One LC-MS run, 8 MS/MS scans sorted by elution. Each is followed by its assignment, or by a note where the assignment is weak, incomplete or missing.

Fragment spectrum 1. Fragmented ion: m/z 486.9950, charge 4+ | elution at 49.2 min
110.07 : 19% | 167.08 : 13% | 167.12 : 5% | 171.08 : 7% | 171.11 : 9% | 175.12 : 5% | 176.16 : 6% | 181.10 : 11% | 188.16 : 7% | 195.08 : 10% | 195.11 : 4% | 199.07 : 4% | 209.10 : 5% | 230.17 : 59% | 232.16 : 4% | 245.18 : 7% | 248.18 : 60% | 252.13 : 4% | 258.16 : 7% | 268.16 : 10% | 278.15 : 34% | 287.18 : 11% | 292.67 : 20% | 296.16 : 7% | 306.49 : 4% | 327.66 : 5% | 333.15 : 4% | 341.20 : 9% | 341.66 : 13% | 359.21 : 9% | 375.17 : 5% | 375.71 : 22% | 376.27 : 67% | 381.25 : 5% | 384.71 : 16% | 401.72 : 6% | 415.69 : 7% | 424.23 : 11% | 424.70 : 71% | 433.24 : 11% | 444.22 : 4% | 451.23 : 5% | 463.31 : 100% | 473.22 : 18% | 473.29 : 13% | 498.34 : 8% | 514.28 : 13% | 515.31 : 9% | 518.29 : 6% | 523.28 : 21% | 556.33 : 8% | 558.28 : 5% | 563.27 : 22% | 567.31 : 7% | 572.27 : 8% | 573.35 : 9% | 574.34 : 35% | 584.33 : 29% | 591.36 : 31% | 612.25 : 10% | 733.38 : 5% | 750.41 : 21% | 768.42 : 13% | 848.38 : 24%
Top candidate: [TMT6plex]-ERS[Phospho]PS[Phospho]PPTIQSK[TMT6plex]
ID confidence: 0.65
Close rivals: [TMT6plex]-ERS[Phospho]PSPPT[Phospho]IQSK[TMT6plex] - 0.35
Labelled peaks for the leading candidate:
m/z 376.27: y1
m/z 463.31: y2
m/z 232.16: y2(2+)
m/z 591.36: y3
m/z 359.21: b1
m/z 515.31: b2
m/z 258.16: b2(2+)
m/z 341.66: b3(2+)
m/z 573.35: y3-H2O
m/z 574.34: y3-NH3
m/z 287.18: y3-H2O(2+)
m/z 584.33: b3-H3PO4
m/z 292.67: b3-H3PO4(2+)
m/z 341.20: b4-H3PO4(2+)
m/z 848.38: b5-H3PO4
m/z 424.70: b5-H3PO4(2+)
m/z 473.22: b6-H3PO4(2+)
m/z 572.27: b8-H3PO4(2+)
m/z 612.25: b8-H2O(2+)
m/z 167.12: internal-PP-CO
m/z 195.11: internal-PP
m/z 278.15: internal-PPT-H2O
m/z 296.16: internal-PPT
m/z 230.17: cleaved tag

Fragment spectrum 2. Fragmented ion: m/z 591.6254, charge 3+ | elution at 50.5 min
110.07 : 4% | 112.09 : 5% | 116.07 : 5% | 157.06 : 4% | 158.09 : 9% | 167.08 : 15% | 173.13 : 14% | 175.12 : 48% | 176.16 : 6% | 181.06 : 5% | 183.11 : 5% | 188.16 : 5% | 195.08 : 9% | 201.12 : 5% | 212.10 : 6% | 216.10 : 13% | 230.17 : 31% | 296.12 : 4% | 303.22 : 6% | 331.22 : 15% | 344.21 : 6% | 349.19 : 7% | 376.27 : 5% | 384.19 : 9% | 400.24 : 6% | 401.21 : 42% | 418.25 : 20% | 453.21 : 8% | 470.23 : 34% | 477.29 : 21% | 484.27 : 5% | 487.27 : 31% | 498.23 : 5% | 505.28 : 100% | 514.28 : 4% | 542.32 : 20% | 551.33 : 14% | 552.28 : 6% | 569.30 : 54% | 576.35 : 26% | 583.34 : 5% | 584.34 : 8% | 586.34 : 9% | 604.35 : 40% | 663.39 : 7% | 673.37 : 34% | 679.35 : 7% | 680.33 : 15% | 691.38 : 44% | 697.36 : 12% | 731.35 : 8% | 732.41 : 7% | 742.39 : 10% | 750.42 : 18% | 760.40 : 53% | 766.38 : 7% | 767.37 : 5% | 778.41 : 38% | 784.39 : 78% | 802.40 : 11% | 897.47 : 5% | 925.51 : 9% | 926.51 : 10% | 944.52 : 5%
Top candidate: [TMT6plex]-TSSVSSISQVS[Phospho]PER
ID confidence: 0.99
Labelled peaks:
m/z 175.12: y1
m/z 401.21: y3
m/z 498.23: y8(2+)
m/z 331.22: b1
m/z 418.25: b2
m/z 505.28: b3
m/z 604.35: b4
m/z 691.38: b5
m/z 778.41: b6
m/z 158.09: y1-NH3
m/z 384.19: y3-NH3
m/z 470.23: y4-H3PO4
m/z 569.30: y5-H3PO4
m/z 697.36: y6-H3PO4
m/z 349.19: y6-H3PO4(2+)
m/z 784.39: y7-H3PO4
m/z 897.47: y8-H3PO4
m/z 400.24: b2-H2O
m/z 487.27: b3-H2O
m/z 586.34: b4-H2O
m/z 673.37: b5-H2O
m/z 760.40: b6-H2O
m/z 303.22: a1
m/z 477.29: a3
m/z 576.35: a4
m/z 663.39: a5
m/z 750.42: a6
m/z 173.13: internal-SI-CO
m/z 183.11: internal-SI-H2O
m/z 201.12: internal-SI
m/z 216.10: internal-SQ
m/z 112.09: imm. R-NH3
m/z 230.17: cleaved tag

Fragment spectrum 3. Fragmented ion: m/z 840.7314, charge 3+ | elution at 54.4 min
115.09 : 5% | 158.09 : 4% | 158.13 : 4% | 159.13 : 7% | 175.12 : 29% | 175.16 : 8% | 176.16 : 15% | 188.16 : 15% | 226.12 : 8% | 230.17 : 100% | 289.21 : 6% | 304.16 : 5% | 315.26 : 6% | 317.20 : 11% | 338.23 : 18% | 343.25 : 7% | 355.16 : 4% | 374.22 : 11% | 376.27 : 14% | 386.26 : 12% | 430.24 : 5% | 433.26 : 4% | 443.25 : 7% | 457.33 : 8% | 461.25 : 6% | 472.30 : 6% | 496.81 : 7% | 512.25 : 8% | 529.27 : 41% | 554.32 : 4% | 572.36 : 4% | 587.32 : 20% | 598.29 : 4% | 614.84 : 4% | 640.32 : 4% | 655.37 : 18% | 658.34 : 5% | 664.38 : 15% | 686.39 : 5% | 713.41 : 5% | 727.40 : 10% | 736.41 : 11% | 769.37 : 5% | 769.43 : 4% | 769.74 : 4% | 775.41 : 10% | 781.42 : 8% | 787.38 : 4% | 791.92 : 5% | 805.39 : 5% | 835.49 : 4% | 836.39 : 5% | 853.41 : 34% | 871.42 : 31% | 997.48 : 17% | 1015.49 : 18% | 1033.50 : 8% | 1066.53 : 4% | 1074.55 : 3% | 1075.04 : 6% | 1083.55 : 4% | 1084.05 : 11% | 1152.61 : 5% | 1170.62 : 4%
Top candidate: [TMT6plex]-SGSS[Phospho]QELDVK[TMT6plex]PSAS[Phospho]PQER
ID confidence: 0.85
Close rivals: [TMT6plex]-SGS[Phospho]SQELDVK[TMT6plex]PSAS[Phospho]PQER - 0.10
Labelled peaks for the leading candidate:
m/z 175.12: y1
m/z 304.16: y2
m/z 529.27: y4
m/z 317.20: b1
m/z 374.22: b2
m/z 461.25: b3
m/z 158.09: y1-NH3
m/z 512.25: y4-NH3
m/z 598.29: y5-H3PO4
m/z 853.41: y8-H3PO4
m/z 655.37: y10-H3PO4(2+)
m/z 769.43: y12-H3PO4(2+)
m/z 443.25: b3-H2O
m/z 658.34: b5-H3PO4
m/z 787.38: b6-H3PO4
m/z 1015.49: b8-H3PO4
m/z 736.41: b10-H3PO4(2+)
m/z 289.21: a1
m/z 433.26: a3
m/z 355.16: internal-PQE
m/z 572.36: internal-DVK[TMT6plex]
m/z 230.17: cleaved tag

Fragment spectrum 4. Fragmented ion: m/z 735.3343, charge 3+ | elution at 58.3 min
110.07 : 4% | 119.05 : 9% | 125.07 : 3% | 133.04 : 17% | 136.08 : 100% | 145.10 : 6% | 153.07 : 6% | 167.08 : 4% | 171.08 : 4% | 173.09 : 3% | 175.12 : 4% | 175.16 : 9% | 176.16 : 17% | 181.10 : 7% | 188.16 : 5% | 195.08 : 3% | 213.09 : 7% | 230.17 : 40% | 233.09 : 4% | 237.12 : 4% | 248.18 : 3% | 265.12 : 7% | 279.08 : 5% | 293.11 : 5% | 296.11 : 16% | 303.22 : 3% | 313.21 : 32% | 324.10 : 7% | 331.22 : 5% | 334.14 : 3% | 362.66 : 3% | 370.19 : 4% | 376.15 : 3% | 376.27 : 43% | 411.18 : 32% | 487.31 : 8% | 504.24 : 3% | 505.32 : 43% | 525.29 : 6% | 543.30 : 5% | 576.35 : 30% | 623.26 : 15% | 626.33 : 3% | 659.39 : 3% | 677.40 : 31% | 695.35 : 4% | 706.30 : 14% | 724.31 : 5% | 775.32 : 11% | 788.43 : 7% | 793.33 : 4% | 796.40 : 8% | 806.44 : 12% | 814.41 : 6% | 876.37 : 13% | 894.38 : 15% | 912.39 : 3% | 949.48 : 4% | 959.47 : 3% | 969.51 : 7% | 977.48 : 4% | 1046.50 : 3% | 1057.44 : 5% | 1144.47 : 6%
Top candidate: [TMT6plex]-T[Phospho]PDTSTYC[Carbamidomethyl]YETAEK[TMT6plex]
ID confidence: 0.99
Labelled peaks:
m/z 376.27: y1
m/z 505.32: y2
m/z 576.35: y3
m/z 677.40: y4
m/z 806.44: y5
m/z 969.51: y6
m/z 411.18: b1
m/z 623.26: b3
m/z 724.31: b4
m/z 912.39: b6
m/z 487.31: y2-H2O
m/z 659.39: y4-H2O
m/z 788.43: y5-H2O
m/z 525.29: b3-H3PO4
m/z 626.33: b4-H3PO4
m/z 706.30: b4-H2O
m/z 793.33: b5-H2O
m/z 814.41: b6-H3PO4
m/z 894.38: b6-H2O
m/z 977.48: b7-H3PO4
m/z 1057.44: b7-H2O
m/z 145.10: internal-TA-CO
m/z 173.09: internal-TA
m/z 213.09: internal-PD
m/z 237.12: internal-TY-CO
m/z 265.12: internal-TY
m/z 293.11: internal-YE
m/z 296.11: internal-YC[Carbamidomethyl]-CO
m/z 324.10: internal-YC[Carbamidomethyl]
m/z 133.04: imm. C(cam)
m/z 136.08: imm. Y
m/z 230.17: cleaved tag

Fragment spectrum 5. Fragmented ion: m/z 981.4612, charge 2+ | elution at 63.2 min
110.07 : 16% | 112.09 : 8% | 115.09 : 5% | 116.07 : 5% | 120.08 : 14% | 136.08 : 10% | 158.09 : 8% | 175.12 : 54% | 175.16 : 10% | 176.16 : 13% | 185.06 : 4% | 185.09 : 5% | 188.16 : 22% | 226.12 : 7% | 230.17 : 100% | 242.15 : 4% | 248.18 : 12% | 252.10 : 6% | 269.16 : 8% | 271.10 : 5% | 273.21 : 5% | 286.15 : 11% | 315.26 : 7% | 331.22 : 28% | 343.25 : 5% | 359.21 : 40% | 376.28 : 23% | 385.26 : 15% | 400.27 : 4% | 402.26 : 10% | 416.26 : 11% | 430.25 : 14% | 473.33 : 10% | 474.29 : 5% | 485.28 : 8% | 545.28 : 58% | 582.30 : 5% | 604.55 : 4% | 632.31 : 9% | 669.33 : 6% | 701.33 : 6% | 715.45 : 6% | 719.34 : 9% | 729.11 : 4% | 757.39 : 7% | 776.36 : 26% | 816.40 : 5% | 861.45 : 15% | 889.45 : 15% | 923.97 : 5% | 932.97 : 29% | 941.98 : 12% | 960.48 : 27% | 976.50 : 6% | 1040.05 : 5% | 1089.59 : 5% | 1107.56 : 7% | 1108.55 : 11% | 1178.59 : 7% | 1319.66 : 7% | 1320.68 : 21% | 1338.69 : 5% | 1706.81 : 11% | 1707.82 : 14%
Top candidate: [TMT6plex]-EADSSGLAFASNS[Phospho]LQR
ID confidence: 0.95
Close rivals: [TMT6plex]-EADSSGLAFAS[Phospho]NSLQR - 0.05
Labelled peaks for the leading candidate:
m/z 175.12: y1
m/z 416.26: y3
m/z 359.21: b1
m/z 430.25: b2
m/z 545.28: b3
m/z 632.31: b4
m/z 719.34: b5
m/z 776.36: b6
m/z 889.45: b7
m/z 960.48: b8
m/z 1107.56: b9
m/z 1178.59: b10
m/z 158.09: y1-NH3
m/z 286.15: y2-NH3
m/z 485.28: y4-H3PO4
m/z 757.39: y7-H3PO4
m/z 1319.66: y13-H3PO4
m/z 701.33: b5-H2O
m/z 331.22: a1
m/z 402.26: a2
m/z 861.45: a7
m/z 242.15: internal-LQ
m/z 112.09: imm. R-NH3
m/z 120.08: imm. F
m/z 230.17: cleaved tag

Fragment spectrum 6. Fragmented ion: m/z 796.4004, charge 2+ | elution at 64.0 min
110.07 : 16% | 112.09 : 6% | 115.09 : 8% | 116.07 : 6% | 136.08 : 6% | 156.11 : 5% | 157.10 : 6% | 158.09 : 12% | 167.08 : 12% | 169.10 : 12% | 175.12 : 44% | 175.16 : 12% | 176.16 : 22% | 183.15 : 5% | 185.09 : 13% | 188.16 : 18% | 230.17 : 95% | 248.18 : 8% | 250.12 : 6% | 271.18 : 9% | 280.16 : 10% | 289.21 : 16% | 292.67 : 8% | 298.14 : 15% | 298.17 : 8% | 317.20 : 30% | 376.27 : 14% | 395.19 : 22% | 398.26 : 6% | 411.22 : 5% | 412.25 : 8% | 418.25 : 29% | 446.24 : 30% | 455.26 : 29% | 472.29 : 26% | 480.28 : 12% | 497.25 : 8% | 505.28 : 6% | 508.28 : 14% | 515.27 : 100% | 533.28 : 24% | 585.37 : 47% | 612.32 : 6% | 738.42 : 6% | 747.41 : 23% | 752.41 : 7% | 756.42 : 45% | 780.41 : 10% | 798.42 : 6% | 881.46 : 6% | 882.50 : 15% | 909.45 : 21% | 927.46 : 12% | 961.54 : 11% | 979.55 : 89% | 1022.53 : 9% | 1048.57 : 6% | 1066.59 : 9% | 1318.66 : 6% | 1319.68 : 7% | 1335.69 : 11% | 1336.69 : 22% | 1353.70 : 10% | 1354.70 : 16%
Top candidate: [TMT6plex]-SES[Phospho]PPAELPSLR
ID confidence: 0.99
Labelled peaks:
m/z 175.12: y1
m/z 472.29: y4
m/z 585.37: y5
m/z 882.50: y8
m/z 979.55: y9
m/z 317.20: b1
m/z 446.24: b2
m/z 158.09: y1-NH3
m/z 271.18: y2-NH3
m/z 455.26: y4-NH3
m/z 961.54: y9-H2O
m/z 1048.57: y10-H3PO4
m/z 515.27: b3-H3PO4
m/z 612.32: b4-H3PO4
m/z 780.41: b6-H3PO4
m/z 909.45: b7-H3PO4
m/z 1022.53: b8-H3PO4
m/z 289.21: a1
m/z 418.25: a2
m/z 747.41: parent-H3PO4(2+)
m/z 157.10: internal-PS-CO
m/z 167.08: internal-PS-H2O
m/z 169.10: internal-PA
m/z 185.09: internal-PS
m/z 280.16: internal-LPS-H2O
m/z 298.14: internal-PAE
m/z 298.17: internal-LPS
m/z 395.19: internal-PPAE
m/z 411.22: internal-PAEL
m/z 508.28: internal-PPAEL
m/z 112.09: imm. R-NH3
m/z 230.17: cleaved tag

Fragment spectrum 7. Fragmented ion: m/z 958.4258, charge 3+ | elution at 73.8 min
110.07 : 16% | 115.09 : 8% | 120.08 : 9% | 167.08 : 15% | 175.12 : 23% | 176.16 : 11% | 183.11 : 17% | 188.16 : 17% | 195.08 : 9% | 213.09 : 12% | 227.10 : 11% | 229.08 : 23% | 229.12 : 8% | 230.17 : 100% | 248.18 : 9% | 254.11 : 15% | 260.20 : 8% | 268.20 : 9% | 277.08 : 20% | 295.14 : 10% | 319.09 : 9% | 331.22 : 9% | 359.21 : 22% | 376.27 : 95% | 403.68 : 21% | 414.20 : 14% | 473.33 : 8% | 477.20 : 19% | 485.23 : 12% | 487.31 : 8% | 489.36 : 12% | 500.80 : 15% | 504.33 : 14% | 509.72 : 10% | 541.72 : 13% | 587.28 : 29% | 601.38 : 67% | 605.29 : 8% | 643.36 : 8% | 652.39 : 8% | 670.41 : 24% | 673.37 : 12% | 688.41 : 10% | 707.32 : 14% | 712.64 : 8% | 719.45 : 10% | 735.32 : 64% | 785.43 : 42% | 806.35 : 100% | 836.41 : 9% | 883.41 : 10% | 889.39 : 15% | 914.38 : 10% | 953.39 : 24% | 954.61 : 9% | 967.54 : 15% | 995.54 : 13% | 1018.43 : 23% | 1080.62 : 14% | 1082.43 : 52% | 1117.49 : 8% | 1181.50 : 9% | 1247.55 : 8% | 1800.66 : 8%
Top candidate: [TMT6plex]-EC[Carbamidomethyl]SEAM[Oxidation]EVETSVIS[Phospho]IDS[Phospho]PQK[TMT6plex]
ID confidence: 0.60
Close rivals: [TMT6plex]-EC[Carbamidomethyl]SEAM[Oxidation]EVETS[Phospho]VISIDS[Phospho]PQK[TMT6plex] - 0.20; [TMT6plex]-EC[Carbamidomethyl]SEAM[Oxidation]EVET[Phospho]SVISIDS[Phospho]PQK[TMT6plex] - 0.15
Labelled peaks for the leading candidate:
m/z 376.27: y1
m/z 504.33: y2
m/z 601.38: y3
m/z 883.41: y5
m/z 359.21: b1
m/z 735.32: b4
m/z 806.35: b5
m/z 953.39: b6
m/z 1082.43: b7
m/z 1181.50: b8
m/z 487.31: y2-NH3
m/z 670.41: y4-H3PO4
m/z 785.43: y5-H3PO4
m/z 889.39: b6-CH4SO
m/z 1018.43: b7-CH4SO
m/z 1117.49: b8-CH4SO
m/z 331.22: a1
m/z 707.32: a4
m/z 229.12: internal-EV
m/z 277.08: internal-M[Oxidation]E
m/z 230.17: cleaved tag

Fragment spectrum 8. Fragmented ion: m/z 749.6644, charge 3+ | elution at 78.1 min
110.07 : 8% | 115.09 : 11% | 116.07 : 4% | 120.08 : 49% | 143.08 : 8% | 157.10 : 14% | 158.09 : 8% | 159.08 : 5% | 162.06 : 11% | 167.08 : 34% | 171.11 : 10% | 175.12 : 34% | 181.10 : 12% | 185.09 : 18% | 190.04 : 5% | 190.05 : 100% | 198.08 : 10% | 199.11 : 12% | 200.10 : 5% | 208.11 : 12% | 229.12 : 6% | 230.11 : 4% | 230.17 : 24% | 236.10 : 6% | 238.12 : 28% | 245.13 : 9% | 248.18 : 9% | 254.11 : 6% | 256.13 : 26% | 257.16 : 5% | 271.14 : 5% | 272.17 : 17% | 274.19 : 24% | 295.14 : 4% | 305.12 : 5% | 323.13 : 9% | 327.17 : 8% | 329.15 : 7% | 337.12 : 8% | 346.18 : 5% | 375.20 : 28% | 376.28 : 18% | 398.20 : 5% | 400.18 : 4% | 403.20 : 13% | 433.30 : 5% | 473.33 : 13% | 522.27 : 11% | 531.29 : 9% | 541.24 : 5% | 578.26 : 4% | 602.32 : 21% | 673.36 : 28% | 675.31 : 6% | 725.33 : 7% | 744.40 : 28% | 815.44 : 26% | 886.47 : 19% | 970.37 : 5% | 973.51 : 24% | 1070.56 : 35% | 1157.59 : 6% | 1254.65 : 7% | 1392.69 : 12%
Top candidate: [Acetyl]-M[Oxidation]FPTGFSS[Phospho]PSPSAAAAAQEVR
ID confidence: 0.65
Close rivals: [Acetyl]-M[Oxidation]FPTGFS[Phospho]SPSPSAAAAAQEVR - 0.20; [Acetyl]-M[Oxidation]FPT[Phospho]GFSSPSPSAAAAAQEVR - 0.10
Labelled peaks for the leading candidate:
m/z 175.12: y1
m/z 274.19: y2
m/z 531.29: y4
m/z 602.32: y5
m/z 673.36: y6
m/z 744.40: y7
m/z 815.44: y8
m/z 886.47: y9
m/z 973.51: y10
m/z 1070.56: y11
m/z 1157.59: y12
m/z 1254.65: y13
m/z 190.05: b1
m/z 337.12: b2
m/z 158.09: y1-NH3
m/z 257.16: y2-NH3
m/z 675.31: b6-CH4SO
m/z 162.06: a1
m/z 115.09: internal-AA-CO
m/z 143.08: internal-AA
m/z 157.10: internal-PS-CO
m/z 159.08: internal-TG
m/z 167.08: internal-PS-H2O
m/z 171.11: internal-PT-CO
m/z 181.10: internal-PT-H2O
m/z 185.09: internal-PS
m/z 199.11: internal-PT
m/z 200.10: internal-AQ
m/z 229.12: internal-EV
m/z 230.11: internal-SAA
m/z 238.12: internal-PTG-H2O
m/z 245.13: internal-FP
m/z 256.13: internal-PTG
m/z 271.14: internal-AAQ
m/z 327.17: internal-PSAA
m/z 329.15: internal-AQE
m/z 346.18: internal-FPT
m/z 398.20: internal-PSAAA
m/z 400.18: internal-AAQE
m/z 403.20: internal-FPTG
m/z 120.08: imm. F

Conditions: The sample was obtained from Homo sapiens. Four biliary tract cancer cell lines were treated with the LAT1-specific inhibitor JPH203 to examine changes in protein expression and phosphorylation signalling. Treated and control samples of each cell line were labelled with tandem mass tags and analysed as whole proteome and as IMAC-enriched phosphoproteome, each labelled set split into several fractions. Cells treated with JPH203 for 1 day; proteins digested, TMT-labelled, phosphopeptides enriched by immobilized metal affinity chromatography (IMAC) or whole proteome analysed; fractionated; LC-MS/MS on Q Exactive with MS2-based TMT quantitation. Sample conditions: strain: KKU-100; material: biliary tract cancer cells; extract: IMAC phosphopeptide enrichment. Digestion was done with trypsin. The instrument was Q Exactive.